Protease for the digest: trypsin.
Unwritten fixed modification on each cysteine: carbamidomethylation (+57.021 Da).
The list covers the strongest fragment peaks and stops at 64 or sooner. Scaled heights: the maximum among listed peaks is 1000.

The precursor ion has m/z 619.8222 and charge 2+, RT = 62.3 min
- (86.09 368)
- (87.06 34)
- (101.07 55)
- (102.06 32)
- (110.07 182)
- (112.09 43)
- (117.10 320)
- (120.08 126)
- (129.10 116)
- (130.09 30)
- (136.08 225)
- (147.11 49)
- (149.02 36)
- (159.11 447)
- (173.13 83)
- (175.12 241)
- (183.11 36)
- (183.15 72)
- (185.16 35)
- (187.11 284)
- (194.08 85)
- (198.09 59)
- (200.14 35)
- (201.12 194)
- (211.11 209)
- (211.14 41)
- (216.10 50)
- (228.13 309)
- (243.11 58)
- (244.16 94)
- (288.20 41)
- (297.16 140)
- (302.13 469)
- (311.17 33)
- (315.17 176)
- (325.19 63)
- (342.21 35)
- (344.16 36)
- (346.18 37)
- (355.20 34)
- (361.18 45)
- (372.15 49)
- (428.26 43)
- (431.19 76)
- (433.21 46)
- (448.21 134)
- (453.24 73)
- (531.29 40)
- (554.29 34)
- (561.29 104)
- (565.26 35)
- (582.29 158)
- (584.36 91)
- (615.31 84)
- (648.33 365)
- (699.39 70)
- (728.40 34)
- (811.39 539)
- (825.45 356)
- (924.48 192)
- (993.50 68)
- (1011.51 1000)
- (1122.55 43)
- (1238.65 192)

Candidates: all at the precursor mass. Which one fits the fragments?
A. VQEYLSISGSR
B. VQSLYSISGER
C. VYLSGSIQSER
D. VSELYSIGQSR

Answer: B
Count of matched b and y ions: 3 for A, 10 for B, 1 for C and 2 for D.

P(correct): 99%
Fragment annotation: 101.07 -> imm. Q; 102.06 -> imm. E; 112.09 -> imm. R-NH3; 136.08 -> imm. Y; 173.13 -> SL-CO internal; 175.12 -> y1; 183.11 -> SL-H2O internal; 198.09 -> QS-H2O internal; 200.14 -> a2; 201.12 -> SL internal; 211.11 -> b2-NH3; 216.10 -> QS internal; 228.13 -> b2; 297.16 -> b3-H2O; 315.17 -> b3; 344.16 -> y3-NH3; 361.18 -> y3; 431.19 -> y4-NH3; 448.21 -> y4; 561.29 -> y5; 648.33 -> y6; 811.39 -> y7; 924.48 -> y8; 993.50 -> y9-H2O; 1011.51 -> y9; 1122.55 -> y10-NH3